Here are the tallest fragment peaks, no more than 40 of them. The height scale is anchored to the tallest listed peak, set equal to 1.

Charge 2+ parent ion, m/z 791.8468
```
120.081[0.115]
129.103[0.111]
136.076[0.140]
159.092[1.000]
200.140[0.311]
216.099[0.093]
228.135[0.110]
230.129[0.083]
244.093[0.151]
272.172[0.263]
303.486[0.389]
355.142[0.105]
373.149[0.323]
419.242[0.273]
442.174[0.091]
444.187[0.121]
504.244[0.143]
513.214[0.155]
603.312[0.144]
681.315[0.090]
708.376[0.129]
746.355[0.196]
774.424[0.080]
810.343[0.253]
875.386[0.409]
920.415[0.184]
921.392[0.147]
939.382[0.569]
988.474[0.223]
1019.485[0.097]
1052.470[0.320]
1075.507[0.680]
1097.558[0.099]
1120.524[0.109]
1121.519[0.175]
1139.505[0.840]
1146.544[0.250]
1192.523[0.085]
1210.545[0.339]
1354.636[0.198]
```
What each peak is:
272.17 y2 +PR
419.24 y3 +F
681.32 y5 +M(+15.99)D
810.34 y6 +E
939.38 y7 +E
1052.47 y8 +I
1139.51 y9 +S
1210.55 y10 +A
373.15 b3 +ADW
444.19 b4 +A
875.39 y7-CH4SO
921.39 y7-H2O
988.47 y8-CH4SO
1075.51 y9-CH4SO
1146.54 y10-CH4SO
1192.52 y10-H2O
355.14 b3-H2O
513.21 b5-H2O
120.08 Imm-F
159.09 Imm-W
Best match: ADWASIEEM(+15.99)DFPR 0.99
Modifications: oxidation on M9; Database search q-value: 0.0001; Protein match: Eukaryotic translation initiation factor 3 subunit D-1 (eIF3d1, Q9VCK0); Location: 172-184; Species: Drosophila melanogaster

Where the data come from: Species sampled: Drosophila melanogaster. Sample details: material: cultured cells; medium: Schneider's Drosophila medium; time: 48 h. The protease used was trypsin. The measurements used Q Exactive HF as the mass spectrometer and HCD for fragmentation.